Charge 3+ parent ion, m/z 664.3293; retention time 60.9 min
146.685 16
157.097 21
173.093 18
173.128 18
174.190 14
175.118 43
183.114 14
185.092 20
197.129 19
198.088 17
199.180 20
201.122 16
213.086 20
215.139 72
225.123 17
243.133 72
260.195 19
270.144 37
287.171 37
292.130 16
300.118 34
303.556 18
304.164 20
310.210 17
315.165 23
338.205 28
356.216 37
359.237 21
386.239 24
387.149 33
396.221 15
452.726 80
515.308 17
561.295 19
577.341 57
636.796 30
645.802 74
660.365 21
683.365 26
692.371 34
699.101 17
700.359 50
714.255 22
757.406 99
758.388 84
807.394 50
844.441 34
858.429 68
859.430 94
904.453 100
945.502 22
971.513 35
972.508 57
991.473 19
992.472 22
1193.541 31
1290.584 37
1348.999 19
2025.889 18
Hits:
1) GTGVVTSVPSDSPDDFAALR | 0.99
Mods: none
Theoretical neutral mass: 1989.9643 Da
Mass error: +0.9 ppm
Matched intensity: 39%
Backbone bonds with an ion: 10 of 19
Protein match: Leucine--tRNA ligase, cytoplasmic (LARS1, A0A3S5ZPT9)
Taxon: Bos taurus
Residues whose order the peaks leave open: G1-V4, V5-V8, S10-D11, F16-A17, A18-L19
Labelled peaks: 175.118 -> y1; 198.088 -> b3-H2O; 287.171 -> a4; 300.118 -> internal-PSD; 315.165 -> b4; 359.237 -> y3; 387.149 -> internal-PSDS; 396.221 -> b5-H2O; 452.726 -> y8²⁺; 577.341 -> y5; 636.796 -> y12-H2O²⁺; 645.802 -> y12²⁺; 683.365 -> b8-H2O; 692.371 -> y6; 807.394 -> y7; 904.453 -> y8; 991.473 -> y9; 992.472 -> y9 isotope; 1193.541 -> y11; 1290.584 -> y12
Probable second peptide in the scan: ELLLTGPGLEER, charge 2, m/z 663.87; its peaks: 243.133 -> b2; 356.216 -> b3; 700.359 -> y6; 858.429 -> y8; 971.513 -> y9

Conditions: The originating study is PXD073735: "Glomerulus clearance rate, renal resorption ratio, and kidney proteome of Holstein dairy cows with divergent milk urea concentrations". The sample derives from Bos taurus. Conditions of this sample: strain: German Holstein; material: kidney cortex and medulla; medium: total mixed ration, 15% crude protein. The sample was digested using trypsin. These spectra were measured on Q Exactive HF.